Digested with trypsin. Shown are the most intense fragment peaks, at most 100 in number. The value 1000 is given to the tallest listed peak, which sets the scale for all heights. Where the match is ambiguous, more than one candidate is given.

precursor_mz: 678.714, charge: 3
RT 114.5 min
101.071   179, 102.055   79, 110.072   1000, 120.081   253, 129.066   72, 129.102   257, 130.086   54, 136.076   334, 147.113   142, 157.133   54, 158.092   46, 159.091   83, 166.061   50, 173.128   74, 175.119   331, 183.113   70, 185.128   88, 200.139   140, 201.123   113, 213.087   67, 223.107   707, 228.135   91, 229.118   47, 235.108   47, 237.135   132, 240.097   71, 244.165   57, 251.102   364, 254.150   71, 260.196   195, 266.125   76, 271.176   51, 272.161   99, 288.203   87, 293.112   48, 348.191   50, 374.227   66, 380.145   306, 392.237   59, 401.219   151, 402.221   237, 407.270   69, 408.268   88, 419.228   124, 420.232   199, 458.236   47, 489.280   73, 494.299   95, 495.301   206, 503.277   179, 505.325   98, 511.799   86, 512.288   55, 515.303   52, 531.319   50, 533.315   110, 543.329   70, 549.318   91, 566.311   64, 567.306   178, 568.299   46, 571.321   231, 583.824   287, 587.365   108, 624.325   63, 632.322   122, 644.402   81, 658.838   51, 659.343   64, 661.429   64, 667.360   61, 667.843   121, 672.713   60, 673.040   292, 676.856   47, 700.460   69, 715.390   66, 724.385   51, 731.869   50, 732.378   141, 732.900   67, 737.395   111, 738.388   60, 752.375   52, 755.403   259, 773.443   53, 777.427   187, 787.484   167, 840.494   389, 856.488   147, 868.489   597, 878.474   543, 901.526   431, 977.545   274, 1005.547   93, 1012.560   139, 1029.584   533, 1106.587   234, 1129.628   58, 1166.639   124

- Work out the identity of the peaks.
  {"101.071": "Imm-Q", "110.072": "Imm-H", "158.092": "y1-NH3", "159.091": "Imm-W", "173.128": "internal SL-CO", "175.119": "y1", "183.113": "internal SL-H2O", "201.123": "internal SL", "266.125": "internal HQ", "271.176": "y2-NH3", "288.203": "y2", "458.236": "b4", "503.277": "b9^2+", "567.306": "b10^2+", "571.321": "b5", "583.824": "y9^2+", "587.365": "y4", "624.325": "b11^2+", "658.838": "b12-H2O^2+", "659.343": "b12-H2O^2+ isotope", "667.843": "b12^2+", "672.713": "precursor-H2O^3+", "673.040": "precursor-NH3^3+", "724.385": "b13^2+", "737.395": "b7-H2O", "755.403": "b7", "787.484": "y6", "840.494": "a8", "868.489": "b8", "901.526": "y7", "1005.547": "b9", "1012.560": "y8-NH3", "1029.584": "y8", "1166.639": "y9"}

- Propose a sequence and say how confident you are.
  - RDVSLPSLHQNSLWLLR, probability 99%
Another precursor seems to contribute: SYEVTVENFLR, 2+, precursor 678.84. Ions: b2 251.102, b3 380.145, y4 549.318, y6 777.427, y7 878.474, y8 977.545, y9 1106.587